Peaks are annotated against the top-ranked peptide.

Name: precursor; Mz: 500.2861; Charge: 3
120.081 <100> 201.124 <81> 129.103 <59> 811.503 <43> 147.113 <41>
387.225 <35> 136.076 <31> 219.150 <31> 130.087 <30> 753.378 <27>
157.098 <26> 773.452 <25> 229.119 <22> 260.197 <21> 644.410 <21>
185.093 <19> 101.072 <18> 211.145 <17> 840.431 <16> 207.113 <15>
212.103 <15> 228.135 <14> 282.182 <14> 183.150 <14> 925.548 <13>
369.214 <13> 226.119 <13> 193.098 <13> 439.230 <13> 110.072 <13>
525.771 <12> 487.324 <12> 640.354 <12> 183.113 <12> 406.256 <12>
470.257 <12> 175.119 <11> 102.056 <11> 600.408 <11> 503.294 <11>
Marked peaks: y1 at 147.113; y2 at 260.197; y4 at 487.324; y5 at 600.408; y7 at 811.503; y7²⁺ at 406.256; y8 at 925.548; b2 at 185.093; y1-H2O at 129.103; y1-NH3 at 130.087; a2 at 157.098; int(NPNI) at 439.230; immonium F at 120.081
Shortlist: {"PSFNKNPNINILK": "99%"}
Explained intensity: 43%; Cleavages seen: 7 of 12; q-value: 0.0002; Measured neutral mass: 1497.836 Da

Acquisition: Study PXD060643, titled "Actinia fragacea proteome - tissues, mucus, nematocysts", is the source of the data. This one is from Actinia fragacea. Sample details: extract: SDT buffer protein extract, trypsin digest. The protease used was trypsin. The instrument was Q Exactive HF, and the fragmentation method was HCD.